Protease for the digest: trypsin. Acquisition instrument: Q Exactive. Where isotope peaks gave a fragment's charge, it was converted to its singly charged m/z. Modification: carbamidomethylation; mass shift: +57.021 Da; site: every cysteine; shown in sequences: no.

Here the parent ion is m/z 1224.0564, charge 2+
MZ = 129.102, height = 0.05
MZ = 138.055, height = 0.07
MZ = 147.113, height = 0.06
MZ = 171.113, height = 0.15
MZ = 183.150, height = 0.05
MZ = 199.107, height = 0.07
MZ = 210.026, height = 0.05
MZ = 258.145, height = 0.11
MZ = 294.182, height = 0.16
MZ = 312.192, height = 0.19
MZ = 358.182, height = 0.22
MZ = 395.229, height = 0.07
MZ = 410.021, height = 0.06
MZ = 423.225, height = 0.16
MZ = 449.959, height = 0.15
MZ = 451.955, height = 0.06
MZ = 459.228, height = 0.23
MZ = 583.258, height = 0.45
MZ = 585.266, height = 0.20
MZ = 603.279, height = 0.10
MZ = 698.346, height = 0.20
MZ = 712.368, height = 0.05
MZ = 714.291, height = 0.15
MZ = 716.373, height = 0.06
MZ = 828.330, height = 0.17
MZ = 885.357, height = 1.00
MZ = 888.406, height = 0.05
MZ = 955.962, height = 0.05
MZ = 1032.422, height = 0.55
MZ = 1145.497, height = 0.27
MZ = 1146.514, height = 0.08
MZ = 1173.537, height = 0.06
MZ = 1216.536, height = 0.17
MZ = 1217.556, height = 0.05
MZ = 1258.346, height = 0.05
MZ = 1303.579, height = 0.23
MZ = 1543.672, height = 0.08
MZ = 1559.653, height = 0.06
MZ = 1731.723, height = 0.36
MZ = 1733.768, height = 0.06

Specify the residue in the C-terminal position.
The residue is lysine (K).

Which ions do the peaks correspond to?
147.113,y1 +K
423.225,y3 +FE
583.258,y4 +C
714.291,y5 +M
828.330,y6 +N
885.357,y7 +G
1032.422,y8 +F
1145.497,y9 +L
1216.536,y10 +A
1303.579,y11 +S
1731.723,y15
1173.537,y21^2+
199.107,b2 +TP
312.192,b3 +I
459.228,b4 +M(+15.99)
603.279,b6 +GS
716.373,b7 +I
888.406,b9 +GD
129.102,y1-H2O
258.145,y2-H2O
294.182,b3-H2O
395.229,b4-CH4SO
585.266,b6-H2O
698.346,b7-H2O
171.113,a2

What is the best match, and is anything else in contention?
TPIM(+15.99)GSIGDQQSALFGNMCFEK, 99%

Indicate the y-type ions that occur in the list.
y1, y3, y4, y5, y6, y7, y8, y9, y10, y11, y15 and y21.

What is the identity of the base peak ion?
Peak at m/z 885.357, assigned y7: the last 7 residues (GNMCFEK), charge 1+.

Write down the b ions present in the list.
b2, b3, b4, b6, b7 and b9.

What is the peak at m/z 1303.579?
m/z 1303.579 corresponds to y11, i.e. the last 11 residues (SALFGNMCFEK), charge 1+.